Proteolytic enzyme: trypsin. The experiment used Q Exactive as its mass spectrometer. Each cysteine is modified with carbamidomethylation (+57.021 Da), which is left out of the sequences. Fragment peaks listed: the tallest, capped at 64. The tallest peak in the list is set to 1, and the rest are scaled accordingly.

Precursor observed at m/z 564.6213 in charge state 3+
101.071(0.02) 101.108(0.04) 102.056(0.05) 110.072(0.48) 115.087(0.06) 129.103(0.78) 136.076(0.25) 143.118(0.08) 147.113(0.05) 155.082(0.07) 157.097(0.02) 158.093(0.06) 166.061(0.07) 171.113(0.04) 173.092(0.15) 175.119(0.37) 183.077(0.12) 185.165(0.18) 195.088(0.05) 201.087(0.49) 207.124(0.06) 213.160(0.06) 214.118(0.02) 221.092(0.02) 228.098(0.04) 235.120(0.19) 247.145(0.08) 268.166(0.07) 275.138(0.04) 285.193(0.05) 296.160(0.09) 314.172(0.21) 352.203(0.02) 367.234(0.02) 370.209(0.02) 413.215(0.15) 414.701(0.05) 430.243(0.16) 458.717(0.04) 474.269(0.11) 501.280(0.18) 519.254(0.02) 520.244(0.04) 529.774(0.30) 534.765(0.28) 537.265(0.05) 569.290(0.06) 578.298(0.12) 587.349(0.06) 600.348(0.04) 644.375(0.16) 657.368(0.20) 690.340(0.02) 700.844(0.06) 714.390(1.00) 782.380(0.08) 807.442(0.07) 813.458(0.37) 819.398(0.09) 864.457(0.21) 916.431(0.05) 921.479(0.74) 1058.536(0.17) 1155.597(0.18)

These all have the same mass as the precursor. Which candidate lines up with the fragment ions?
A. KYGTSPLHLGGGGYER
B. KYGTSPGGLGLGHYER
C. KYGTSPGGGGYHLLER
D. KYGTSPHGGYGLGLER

Selected: D, KYGTSPHGGYGLGLER. Matched b and y fragment ions: 8 for A, 8 for B, 8 for C and 15 for D.

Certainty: 99%
Marked peaks: 101.108 -> a(1) | 102.056 -> imm. E | 110.072 -> imm. H | 136.076 -> imm. Y | 143.118 -> int(GL-CO) | 158.093 -> y(1)-NH3 | 171.113 -> int(GL) | 175.119 -> y(1) | 195.088 -> int(HG) | 207.124 -> int(PH-CO) | 221.092 -> int(YG) | 235.120 -> int(PH) | 275.138 -> b(2)-NH3 | 314.172 -> y(6)-NH3(2+) | 414.701 -> b(8)(2+) | 474.269 -> y(4) | 519.254 -> b(5)-H2O | 520.244 -> b(5)-NH3 | 529.774 -> y(10)(2+) | 537.265 -> b(5) | 569.290 -> y(11)-H2O(2+) | 578.298 -> y(11)(2+) | 587.349 -> y(5) | 644.375 -> y(6) | 700.844 -> y(14)(2+) | 782.380 -> y(15)(2+) | 807.442 -> y(7) | 864.457 -> y(8) | 921.479 -> y(9) | 1058.536 -> y(10) | 1155.597 -> y(11)